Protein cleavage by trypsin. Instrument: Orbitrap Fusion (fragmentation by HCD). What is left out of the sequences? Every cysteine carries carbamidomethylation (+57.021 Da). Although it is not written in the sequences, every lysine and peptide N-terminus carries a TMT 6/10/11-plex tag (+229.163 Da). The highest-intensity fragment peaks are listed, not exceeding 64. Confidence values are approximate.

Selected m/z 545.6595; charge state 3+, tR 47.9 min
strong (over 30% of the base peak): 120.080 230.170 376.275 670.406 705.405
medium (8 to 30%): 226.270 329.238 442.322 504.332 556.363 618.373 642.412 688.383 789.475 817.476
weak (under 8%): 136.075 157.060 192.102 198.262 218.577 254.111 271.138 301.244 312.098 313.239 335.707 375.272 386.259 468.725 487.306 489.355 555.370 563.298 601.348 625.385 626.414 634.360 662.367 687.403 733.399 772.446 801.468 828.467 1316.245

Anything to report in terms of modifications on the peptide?
None.

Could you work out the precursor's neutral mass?
1633.957 Da [(m/z − 1.00728) × 3].

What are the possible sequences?
#1 VLNNFISNQK 0.99

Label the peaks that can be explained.
120.080 is immonium F | 230.170 is tag ion | 301.244 is a(1) | 329.238 is b(1) | 376.275 is y(1) | 442.322 is b(2) | 487.306 is y(2)-NH3 | 504.332 is y(2) | 556.363 is b(3) | 601.348 is y(3)-NH3 | 618.373 is y(3) | 642.412 is a(4) | 670.406 is b(4) | 687.403 is y(4)-H2O | 688.383 is y(4)-NH3 | 705.405 is y(4) | 789.475 is a(5) | 801.468 is y(5)-NH3 | 817.476 is b(5)

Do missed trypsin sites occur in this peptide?
No.

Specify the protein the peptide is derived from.
Proliferation marker protein Ki-67 (MKI67, P46013), residues 736 to 745.